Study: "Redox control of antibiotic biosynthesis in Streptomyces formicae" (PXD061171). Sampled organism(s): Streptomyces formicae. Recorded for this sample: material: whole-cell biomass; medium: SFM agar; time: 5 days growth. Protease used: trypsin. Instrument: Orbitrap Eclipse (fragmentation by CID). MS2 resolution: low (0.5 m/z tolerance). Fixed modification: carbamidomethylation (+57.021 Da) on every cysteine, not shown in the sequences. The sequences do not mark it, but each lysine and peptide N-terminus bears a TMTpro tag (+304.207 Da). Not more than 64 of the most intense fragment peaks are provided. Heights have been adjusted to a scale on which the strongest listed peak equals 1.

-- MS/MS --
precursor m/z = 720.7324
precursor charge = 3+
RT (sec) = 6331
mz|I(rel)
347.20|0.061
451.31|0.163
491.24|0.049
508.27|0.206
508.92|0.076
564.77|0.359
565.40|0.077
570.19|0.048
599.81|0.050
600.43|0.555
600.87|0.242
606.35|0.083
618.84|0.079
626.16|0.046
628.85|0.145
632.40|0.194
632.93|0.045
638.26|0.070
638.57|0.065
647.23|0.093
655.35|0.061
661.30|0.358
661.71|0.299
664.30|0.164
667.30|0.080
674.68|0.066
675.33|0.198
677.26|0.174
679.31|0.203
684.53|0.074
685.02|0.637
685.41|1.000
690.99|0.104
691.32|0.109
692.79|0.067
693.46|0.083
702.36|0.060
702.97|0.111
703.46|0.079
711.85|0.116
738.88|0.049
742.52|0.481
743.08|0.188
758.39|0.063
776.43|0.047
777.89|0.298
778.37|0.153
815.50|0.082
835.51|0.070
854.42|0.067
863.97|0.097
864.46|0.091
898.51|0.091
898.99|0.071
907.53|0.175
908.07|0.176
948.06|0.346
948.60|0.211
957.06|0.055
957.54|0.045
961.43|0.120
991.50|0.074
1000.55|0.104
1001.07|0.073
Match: VQLLQELAGQVADGSVSAA [0.90]
PTMs: only the fixed ones | Chemical formula: C87[13C]7H159N23[15N]2O32 | Intensity explained: 30% | Backbone bonds with an ion: 10 of 18 | Taxon: Streptomyces formicae | Measured neutral mass: 2159.175 Da | Cleavage: one end was not made by the enzyme | Stretches of unproven order: V1-A8
Identified fragments: y4 (347.20); y6 (491.24); y7 (606.35); y8 (677.26); y9 (776.43); y11 (961.43); b8^2 (600.43); b9^2 (628.85); b11^2 (742.52); b12^2 (777.89); b13^2 (835.51); b14^2 (863.97); b15^2 (907.53); b16^2 (957.06); b17^2 (1000.55); b15-H2O^2 (898.51); b16-H2O^2 (948.06)